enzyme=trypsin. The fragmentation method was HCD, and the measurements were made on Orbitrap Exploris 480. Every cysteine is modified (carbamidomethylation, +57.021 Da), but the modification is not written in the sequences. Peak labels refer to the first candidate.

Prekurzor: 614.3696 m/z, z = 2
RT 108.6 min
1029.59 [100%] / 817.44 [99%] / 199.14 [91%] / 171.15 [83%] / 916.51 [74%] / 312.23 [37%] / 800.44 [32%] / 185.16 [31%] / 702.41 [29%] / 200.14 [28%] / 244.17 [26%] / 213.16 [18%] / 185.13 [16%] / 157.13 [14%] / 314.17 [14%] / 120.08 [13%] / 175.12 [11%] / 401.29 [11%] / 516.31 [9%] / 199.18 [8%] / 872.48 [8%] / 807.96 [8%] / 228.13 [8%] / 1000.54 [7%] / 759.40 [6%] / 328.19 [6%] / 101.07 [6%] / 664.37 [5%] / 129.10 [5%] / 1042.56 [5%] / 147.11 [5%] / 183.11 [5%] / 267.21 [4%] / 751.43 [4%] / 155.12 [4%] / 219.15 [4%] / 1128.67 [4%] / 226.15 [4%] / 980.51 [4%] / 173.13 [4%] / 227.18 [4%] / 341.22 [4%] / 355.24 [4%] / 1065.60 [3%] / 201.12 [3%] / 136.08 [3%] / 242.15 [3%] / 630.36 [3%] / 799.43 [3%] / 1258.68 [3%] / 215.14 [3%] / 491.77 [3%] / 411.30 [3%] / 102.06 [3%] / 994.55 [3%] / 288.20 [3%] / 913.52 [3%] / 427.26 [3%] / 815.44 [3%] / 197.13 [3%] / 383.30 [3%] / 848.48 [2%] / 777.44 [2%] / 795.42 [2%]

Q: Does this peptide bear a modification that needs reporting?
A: No.

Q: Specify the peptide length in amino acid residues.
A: Its length is 11 residues.

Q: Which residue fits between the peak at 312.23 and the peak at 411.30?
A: Gap of 99.07 observed, consistent with residue mass 99.07 for valine (V).

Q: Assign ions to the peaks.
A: 175.12 y1; 288.20 y2; 401.29 y3; 516.31 y4; 702.41 y6; 817.44 y7; 916.51 y8; 1029.59 y9; 1128.67 y10; 199.14 b2; 312.23 b3; 411.30 b4; 799.43 y7-H2O; 171.15 a2; 383.30 a4; 185.16 internal VL-CO; 213.16 internal VL; 227.18 internal LL; 328.19 internal LVD; 427.26 internal VLVD

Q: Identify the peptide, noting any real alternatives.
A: VVLVDSVDLLR
Reliability: 99%
Probable second peptide in the scan: NLLIRPDTAALSSFVPK, charge 3, m/z 614.69; its peaks: 147.11 y1; 228.13 b2; 244.17 y2; 341.22 b3; 664.37 y6; 848.48 y8; 1065.60 b10